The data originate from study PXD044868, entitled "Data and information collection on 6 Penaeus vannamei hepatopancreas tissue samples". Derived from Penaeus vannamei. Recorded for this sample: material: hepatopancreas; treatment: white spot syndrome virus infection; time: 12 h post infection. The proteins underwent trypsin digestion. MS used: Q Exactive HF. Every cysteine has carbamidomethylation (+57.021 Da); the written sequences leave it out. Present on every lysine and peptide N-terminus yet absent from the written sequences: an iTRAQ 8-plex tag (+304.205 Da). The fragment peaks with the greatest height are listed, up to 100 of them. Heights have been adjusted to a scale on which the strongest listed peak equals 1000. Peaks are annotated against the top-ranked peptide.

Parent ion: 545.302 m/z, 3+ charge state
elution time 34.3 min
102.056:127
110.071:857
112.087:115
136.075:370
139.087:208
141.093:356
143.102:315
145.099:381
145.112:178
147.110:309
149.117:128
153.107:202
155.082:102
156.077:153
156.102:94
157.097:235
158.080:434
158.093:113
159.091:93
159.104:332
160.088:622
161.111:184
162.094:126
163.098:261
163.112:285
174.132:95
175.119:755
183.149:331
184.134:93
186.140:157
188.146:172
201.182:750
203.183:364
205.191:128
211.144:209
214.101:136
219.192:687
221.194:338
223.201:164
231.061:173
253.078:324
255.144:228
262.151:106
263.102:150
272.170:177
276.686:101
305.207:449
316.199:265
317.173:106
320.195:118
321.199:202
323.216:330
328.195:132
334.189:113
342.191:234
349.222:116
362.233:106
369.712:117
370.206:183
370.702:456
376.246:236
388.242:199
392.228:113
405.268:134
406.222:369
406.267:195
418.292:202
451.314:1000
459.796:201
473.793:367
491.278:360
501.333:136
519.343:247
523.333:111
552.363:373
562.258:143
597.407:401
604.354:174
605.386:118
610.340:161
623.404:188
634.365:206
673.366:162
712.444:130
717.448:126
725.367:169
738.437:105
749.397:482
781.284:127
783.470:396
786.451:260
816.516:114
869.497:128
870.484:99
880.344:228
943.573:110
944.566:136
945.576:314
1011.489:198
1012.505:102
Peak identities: y1 +K (451.31), y2 +T (552.36), y2(2+) (276.69), y3 +A (623.40), y4 +D (738.44), y4(2+) (369.71), b1 +T (406.27), b2 +L (519.34), b3 +N[Deamidated] (634.37), b4 +D (749.40), b6 +FD (1011.49), y3-H2O (605.39), b2-H2O (501.33)
Interpretation: TLN[Deamidated]DFDATK - high, 90%
PTMs: deamidation on N3; Elemental formula: C58[13C]14H116N16[15N]2O24; Monoisotopic mass: 1632.8820 Da; Matched intensity: 14%; Bonds covered: 8 of 8; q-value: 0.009; Taxon: Penaeus vannamei; Precursor neutral mass: 1632.884 Da; Order not shown by the fragments: none